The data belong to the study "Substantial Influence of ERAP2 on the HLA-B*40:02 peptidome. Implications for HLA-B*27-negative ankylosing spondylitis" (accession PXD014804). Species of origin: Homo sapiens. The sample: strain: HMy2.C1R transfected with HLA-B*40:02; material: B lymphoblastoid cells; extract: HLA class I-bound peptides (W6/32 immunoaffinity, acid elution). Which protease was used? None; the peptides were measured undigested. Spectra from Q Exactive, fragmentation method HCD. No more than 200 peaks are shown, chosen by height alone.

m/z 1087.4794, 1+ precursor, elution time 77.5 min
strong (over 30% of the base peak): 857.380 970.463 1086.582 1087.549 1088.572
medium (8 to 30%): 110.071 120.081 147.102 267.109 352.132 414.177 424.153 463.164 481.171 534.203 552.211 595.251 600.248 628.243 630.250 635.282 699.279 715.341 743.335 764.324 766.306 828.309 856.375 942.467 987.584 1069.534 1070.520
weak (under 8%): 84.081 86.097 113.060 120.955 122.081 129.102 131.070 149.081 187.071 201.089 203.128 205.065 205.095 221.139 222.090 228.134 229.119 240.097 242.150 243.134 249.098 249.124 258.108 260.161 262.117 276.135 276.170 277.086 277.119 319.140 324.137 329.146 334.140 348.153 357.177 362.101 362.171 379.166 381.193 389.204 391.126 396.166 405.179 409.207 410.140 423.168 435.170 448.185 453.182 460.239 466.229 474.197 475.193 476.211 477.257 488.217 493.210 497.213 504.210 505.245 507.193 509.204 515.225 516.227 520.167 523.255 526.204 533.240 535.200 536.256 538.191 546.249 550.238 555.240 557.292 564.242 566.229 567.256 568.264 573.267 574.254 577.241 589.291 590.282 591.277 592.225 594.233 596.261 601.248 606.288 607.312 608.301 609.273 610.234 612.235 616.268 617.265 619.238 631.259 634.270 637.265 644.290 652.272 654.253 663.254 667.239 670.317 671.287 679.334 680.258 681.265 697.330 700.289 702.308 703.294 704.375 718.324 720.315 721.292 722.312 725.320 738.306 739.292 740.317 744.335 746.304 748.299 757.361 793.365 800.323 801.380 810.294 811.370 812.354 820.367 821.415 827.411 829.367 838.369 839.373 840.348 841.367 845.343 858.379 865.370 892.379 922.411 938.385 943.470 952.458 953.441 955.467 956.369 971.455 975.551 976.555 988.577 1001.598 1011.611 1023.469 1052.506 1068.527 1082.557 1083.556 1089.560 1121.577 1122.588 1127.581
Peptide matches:
#1 FEM(ox)GFAEQL: 99%
PTMs: oxidation on M3
Mass error: +2.7 ppm
Matched intensity: 19%
Backbone bonds with an ion: 7 of 8
Source protein: ATP-dependent RNA helicase DDX54 (DDX54, Q8TDD1)
Taxon: Homo sapiens
Observed mass: 1086.472 Da
Assignments: 86.097 (immonium L/I) | 120.081 (immonium F) | 242.150 (y2-H2O) | 249.124 (a2) | 260.161 (y2) | 277.119 (b2) | 389.204 (y3) | 396.166 (a3) | 424.153 (b3) | 453.182 (a4) | 460.239 (y4) | 463.164 (b4-H2O) | 481.171 (b4) | 564.242 (b5-CH4SO) | 589.291 (y5-H2O) | 590.282 (y5-NH3) | 600.248 (a5) | 601.248 (a5 13C) | 607.312 (y5) | 610.234 (b5-H2O) | 628.243 (b5) | 635.282 (b6-CH4SO) | 671.287 (a6) | 681.265 (b6-H2O) | 699.279 (b6) | 700.289 (b6 13C) | 764.324 (b7-CH4SO) | 793.365 (y7-H2O) | 800.323 (a7) | 811.370 (y7) | 828.309 (b7) | 892.379 (b8-CH4SO) | 922.411 (y8-H2O) | 938.385 (b8-H2O) | 956.369 (b8) | 1023.469 (parent-CH4SO)
Probable second peptide in the scan: VFDM(ox)GAEVGF (1+, m/z 1087.48): 362.171 (b3) | 509.204 (b4) | 566.229 (b5) | 637.265 (b6) | 766.306 (b7) | 865.370 (b8)